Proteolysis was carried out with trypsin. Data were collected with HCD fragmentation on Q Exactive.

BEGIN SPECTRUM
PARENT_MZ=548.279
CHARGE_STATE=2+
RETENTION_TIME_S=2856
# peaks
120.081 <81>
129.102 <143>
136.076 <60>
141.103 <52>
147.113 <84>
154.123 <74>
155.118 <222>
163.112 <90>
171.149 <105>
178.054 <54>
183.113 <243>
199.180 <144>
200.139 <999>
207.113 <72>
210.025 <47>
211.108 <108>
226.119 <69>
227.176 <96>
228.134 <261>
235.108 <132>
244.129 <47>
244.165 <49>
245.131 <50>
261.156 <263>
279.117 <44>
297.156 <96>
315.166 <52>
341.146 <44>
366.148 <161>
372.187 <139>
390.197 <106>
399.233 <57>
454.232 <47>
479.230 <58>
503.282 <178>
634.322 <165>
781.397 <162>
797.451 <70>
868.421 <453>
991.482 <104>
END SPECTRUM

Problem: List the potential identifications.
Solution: NLSFMLENK 99%

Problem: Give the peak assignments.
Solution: [(147.11, "y1"), (261.16, "y2"), (390.20, "y3"), (503.28, "y4"), (634.32, "y5"), (781.40, "y6"), (868.42, "y7"), (228.13, "b2"), (315.17, "b3"), (129.10, "y1-H2O"), (244.13, "y2-NH3"), (372.19, "y3-H2O"), (211.11, "b2-NH3"), (297.16, "b3-H2O"), (200.14, "a2"), (207.11, "internal SF-CO"), (235.11, "internal SF"), (245.13, "internal ML"), (279.12, "internal FM"), (366.15, "internal SFM"), (479.23, "internal LSFM"), (120.08, "imm F")]

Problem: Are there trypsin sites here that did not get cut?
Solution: There are none.